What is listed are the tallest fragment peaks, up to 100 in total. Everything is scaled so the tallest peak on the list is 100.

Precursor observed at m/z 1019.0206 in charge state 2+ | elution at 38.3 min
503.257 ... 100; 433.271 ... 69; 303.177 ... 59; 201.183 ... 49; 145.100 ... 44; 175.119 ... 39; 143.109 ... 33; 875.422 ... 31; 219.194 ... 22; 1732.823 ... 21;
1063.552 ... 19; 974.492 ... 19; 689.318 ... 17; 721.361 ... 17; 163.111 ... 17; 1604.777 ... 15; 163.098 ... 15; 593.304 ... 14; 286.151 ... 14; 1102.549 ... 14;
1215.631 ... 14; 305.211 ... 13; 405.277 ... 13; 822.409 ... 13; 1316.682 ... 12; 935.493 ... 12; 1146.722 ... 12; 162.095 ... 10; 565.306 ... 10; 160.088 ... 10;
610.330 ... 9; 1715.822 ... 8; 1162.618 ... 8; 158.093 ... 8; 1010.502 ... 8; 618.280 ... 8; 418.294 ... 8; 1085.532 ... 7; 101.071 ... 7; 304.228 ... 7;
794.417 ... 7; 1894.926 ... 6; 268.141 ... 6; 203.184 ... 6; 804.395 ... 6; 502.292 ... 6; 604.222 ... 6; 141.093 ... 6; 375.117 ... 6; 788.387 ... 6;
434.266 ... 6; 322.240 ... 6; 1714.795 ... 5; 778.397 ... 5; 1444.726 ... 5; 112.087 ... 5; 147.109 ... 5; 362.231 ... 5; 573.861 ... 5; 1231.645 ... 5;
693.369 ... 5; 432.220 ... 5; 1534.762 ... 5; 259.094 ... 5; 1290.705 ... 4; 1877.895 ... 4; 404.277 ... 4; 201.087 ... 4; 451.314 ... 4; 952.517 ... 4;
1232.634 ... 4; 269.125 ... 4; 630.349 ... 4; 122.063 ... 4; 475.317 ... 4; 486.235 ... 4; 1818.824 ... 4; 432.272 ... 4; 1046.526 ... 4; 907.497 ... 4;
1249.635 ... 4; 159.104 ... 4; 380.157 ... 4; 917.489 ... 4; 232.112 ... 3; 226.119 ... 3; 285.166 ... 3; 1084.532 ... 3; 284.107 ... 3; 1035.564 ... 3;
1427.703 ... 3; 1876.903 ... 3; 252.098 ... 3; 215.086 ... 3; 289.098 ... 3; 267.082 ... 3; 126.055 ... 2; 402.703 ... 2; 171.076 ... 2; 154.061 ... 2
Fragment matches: y(4)+ at 503.26; b(1)+ at 433.27; y(2)+ at 303.18; y(1)+ at 175.12; y(8)+ at 875.42; b(6)+ at 1063.55; y(9)+ at 974.49; y(6)+ at 689.32; b(3)+ at 721.36; y(14)+ at 1604.78; b(2)+ at 593.30; y(2)-NH3+ at 286.15; y(10)+ at 1102.55; y(11)+ at 1215.63; tag ion at 305.21; a(1)+ at 405.28; b(4)+ at 822.41; y(12)+ at 1316.68; b(5)+ at 935.49; a(2)+ at 565.31; b(7)+ at 1162.62; y(1)-NH3+ at 158.09; prec-NH3++ at 1010.50; y(5)+ at 618.28; y(10)-NH3+ at 1085.53; imm Q at 101.07; a(4)+ at 794.42; b(4)-H2O+ at 804.40; y(7)+ at 788.39; imm R-NH3 at 112.09; b(8)-H2O+ at 1231.65; a(3)+ at 693.37; y(3)+ at 432.22; internal AE at 201.09; b(8)-NH3+ at 1232.63; y(4)-NH3+ at 486.24; b(6)-NH3+ at 1046.53; a(5)+ at 907.50; b(5)-H2O+ at 917.49; y(2)-H2O+ at 285.17; y(10)-H2O+ at 1084.53; y(13)-NH3+ at 1427.70; internal C[Carbamidomethyl]Q at 289.10
Hits:
- [iTRAQ8plex]-QC[Carbamidomethyl]QTLQVSVADAEQR, probability 0.99
Modifications: an iTRAQ 8-plex tag on the N-terminus and carbamidomethylation on C2; Molecular formula: C76[13C]7H141N26[15N]O30S; Calculated monoisotopic mass: 2036.0264 Da; Error: +0.1 ppm; Explained intensity: 59%; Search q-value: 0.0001; Protein match: Keratin, type II cytoskeletal 4 (KRT4, P19013); Residues: 375-389

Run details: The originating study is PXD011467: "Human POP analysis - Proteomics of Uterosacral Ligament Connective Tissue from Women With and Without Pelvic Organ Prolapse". Origin (species): Homo sapiens. Sample conditions: material: uterosacral ligament connective tissue. The digest was prepared with trypsin. MS instrument: Q Exactive.